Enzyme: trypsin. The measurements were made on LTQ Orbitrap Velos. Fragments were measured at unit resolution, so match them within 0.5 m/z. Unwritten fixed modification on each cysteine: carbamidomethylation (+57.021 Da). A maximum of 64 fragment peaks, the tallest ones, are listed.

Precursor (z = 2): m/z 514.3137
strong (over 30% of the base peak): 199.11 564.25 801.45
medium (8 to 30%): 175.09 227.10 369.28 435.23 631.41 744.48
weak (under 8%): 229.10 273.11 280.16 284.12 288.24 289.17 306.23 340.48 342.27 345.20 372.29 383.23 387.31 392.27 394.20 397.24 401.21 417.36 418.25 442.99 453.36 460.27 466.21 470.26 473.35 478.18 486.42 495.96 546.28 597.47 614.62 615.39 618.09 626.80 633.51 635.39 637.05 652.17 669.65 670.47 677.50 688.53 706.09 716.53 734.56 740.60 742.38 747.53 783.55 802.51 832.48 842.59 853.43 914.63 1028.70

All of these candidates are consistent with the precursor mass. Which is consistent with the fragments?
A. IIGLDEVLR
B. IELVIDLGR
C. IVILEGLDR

Final answer: A, IIGLDEVLR. b and y ions with a match: 14 for A, 5 for B and 4 for C.

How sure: firm, 99%
Ions assigned: y7 at 801.45; a2 at 199.11; y5 at 631.41; b2 at 227.10; y3-H2O or a4 at 369.28; y6 at 744.48; y1 at 175.09; y7 isotope at 802.51; b3 at 284.12; b4 at 397.24; y8 at 914.63; y2 at 288.24; y3 at 387.31; y7-H2O at 783.55; b7 at 740.60; b8 at 853.43